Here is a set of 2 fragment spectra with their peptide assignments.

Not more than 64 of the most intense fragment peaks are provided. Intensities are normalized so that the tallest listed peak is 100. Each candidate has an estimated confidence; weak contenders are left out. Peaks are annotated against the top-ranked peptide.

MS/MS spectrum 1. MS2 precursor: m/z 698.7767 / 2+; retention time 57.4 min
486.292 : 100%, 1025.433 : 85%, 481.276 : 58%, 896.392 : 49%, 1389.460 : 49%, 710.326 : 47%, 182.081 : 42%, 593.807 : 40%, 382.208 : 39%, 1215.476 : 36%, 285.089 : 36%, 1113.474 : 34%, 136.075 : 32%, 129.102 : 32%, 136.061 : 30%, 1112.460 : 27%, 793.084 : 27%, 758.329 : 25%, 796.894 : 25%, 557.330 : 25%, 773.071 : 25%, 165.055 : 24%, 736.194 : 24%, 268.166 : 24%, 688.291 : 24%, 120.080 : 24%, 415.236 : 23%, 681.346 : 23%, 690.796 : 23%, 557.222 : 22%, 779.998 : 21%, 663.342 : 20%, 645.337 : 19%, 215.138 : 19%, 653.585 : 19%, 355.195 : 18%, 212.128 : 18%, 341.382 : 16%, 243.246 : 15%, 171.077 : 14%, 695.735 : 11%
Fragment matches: y1 +Y (182.081) | y2 +C (285.089) | b5 (710.326) | b7 +GE (896.392) | b8 +E (1025.433) | b9 +S (1112.460) | b10 +C (1215.476) | imm(F) (120.080) | imm(Y) (136.075)
Candidate: RQFYDGEESCY 99%
Intensity explained: 30% | Source protein: Histone-lysine N-methyltransferase SETDB1 (SETDB1, Q15047) | Taxon: Homo sapiens

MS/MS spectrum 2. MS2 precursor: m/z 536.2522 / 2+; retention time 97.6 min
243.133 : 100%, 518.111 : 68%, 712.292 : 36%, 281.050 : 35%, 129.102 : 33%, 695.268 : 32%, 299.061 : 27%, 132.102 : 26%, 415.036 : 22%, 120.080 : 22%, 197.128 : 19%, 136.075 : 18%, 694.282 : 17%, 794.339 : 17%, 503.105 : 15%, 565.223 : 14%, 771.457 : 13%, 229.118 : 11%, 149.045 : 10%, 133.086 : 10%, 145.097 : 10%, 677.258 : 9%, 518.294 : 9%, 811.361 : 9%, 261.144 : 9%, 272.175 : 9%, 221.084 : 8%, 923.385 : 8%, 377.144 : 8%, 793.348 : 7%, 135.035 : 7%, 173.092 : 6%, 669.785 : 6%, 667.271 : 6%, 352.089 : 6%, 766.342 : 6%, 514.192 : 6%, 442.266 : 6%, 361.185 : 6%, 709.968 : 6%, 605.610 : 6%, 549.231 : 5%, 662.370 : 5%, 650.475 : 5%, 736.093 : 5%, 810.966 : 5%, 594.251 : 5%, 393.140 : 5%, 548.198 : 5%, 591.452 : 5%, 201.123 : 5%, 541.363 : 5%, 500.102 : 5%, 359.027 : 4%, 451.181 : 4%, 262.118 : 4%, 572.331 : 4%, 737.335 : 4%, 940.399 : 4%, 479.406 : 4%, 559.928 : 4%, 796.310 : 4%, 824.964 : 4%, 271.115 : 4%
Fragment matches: y1 +L (132.102) | y2 +E (261.144) | b2 +TA (173.092) | b4 +YD (451.181) | b5 +N (565.223) | b6 +F (712.292) | b7 +V (811.361) | b8 +E (940.399) | y2-H2O (243.133) | b5-NH3 (548.198) | b6-H2O (694.282) | b6-NH3 (695.268) | b7-H2O (793.348) | b7-NH3 (794.339) | b8-NH3 (923.385) | a2 (145.097) | internal VE-CO (201.123) | internal VE (229.118) | internal NF (262.118) | internal NFV (361.185) | internal DNF (377.144) | internal YDN (393.140) | imm(F) (120.080) | imm(Y) (136.075)
Candidate: TAYDNFVEL 99%
Intensity explained: 48% | Source protein: Programmed cell death 6-interacting protein (PDCD6IP, Q8WUM4) | Taxon: Homo sapiens

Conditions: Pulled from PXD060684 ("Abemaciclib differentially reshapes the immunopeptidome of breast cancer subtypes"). Derived from Homo sapiens. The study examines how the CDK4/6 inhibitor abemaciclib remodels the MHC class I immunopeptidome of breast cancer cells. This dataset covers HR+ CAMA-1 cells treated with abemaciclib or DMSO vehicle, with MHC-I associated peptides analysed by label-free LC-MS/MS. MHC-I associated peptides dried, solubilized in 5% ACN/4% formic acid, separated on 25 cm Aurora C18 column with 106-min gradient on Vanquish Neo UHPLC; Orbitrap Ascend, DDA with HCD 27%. These are peptides measured without any protease digest. Spectra from LTQ FT.